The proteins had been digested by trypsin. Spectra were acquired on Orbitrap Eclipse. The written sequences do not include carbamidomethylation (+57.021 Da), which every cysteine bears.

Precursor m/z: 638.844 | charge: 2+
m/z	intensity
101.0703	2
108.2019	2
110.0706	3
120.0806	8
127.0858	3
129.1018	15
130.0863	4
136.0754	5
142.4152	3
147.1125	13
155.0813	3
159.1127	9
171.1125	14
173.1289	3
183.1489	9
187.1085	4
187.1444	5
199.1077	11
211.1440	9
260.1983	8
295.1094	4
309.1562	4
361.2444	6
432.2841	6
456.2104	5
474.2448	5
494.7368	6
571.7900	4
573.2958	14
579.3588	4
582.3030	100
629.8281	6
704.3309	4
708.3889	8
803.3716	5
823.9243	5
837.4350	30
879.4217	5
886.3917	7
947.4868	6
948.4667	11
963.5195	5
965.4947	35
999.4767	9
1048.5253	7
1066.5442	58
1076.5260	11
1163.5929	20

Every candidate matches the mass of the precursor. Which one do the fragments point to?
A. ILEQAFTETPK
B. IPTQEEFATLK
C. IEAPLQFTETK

Best fit: B

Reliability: almost certain, 99%
Peak labels: 582.3030 y10++ | 1066.5442 y9 | 965.4947 y8 | 837.4350 y7 | 1163.5929 y10 | 129.1018 y1-H2O | 171.1125 int PT-CO | 573.2958 y10-H2O++ | 147.1125 y1 | 948.4667 y8-NH3 | 199.1077 int PT | 211.1440 b2 | 183.1489 a2 | 999.4767 b9-H2O | 120.0806 imm(F) | 708.3889 y6 | 260.1983 y2 | 1048.5253 y9-H2O | 629.8281 parent-H2O++ | 947.4868 y8-H2O | 361.2444 y3 | 432.2841 y4 | 474.2448 y8-H2O++ | 456.2104 int PTQE | 130.0863 y1-NH3 | 579.3588 y5 | 101.0703 imm(Q)